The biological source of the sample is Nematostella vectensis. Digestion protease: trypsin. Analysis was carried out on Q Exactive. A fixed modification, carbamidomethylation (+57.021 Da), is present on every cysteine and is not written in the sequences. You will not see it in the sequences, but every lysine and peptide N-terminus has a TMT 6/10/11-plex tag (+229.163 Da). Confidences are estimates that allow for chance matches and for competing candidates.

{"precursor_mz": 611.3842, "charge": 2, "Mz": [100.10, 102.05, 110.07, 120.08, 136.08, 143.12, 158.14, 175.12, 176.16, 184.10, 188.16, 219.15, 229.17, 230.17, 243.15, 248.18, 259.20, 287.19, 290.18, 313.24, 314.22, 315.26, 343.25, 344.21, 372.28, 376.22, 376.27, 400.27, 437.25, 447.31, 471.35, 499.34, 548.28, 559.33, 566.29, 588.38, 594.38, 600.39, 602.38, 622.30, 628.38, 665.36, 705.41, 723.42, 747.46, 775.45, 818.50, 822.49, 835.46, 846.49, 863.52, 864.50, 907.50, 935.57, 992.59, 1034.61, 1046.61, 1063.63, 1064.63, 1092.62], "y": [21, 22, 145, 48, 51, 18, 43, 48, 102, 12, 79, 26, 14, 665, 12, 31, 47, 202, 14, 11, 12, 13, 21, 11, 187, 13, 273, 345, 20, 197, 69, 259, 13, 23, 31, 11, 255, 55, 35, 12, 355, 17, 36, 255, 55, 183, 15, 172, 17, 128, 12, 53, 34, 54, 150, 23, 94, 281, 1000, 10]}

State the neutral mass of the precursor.
Take the m/z, subtract 1.00728, multiply what remains by 2, and you get 1220.754 Da.

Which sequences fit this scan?
GLVEFAK [high, 99%]

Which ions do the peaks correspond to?
376.27 y1
447.31 y2
594.38 y3
723.42 y4
822.49 y5
935.57 y6
287.19 b1
400.27 b2
499.34 b3
628.38 b4
775.45 b5
846.49 b6
705.41 y4-H2O
259.20 a1
372.28 a2
471.35 a3
600.39 a4
747.46 a5
818.50 a6
602.38 precursor-H2O++
102.05 imm. E
120.08 imm. F
230.17 cleaved tag

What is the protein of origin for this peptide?
Bifunctional purine biosynthesis protein ATIC (NEMVEDRAFT_v1g170139, A7SFU6), residues 19 to 25.

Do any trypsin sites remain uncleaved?
Zero.

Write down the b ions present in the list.
b1, b2, b3, b4, b5 and b6.

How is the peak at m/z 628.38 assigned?
m/z 628.38 = b4; the first 4 residues (GLVE), charge 1+.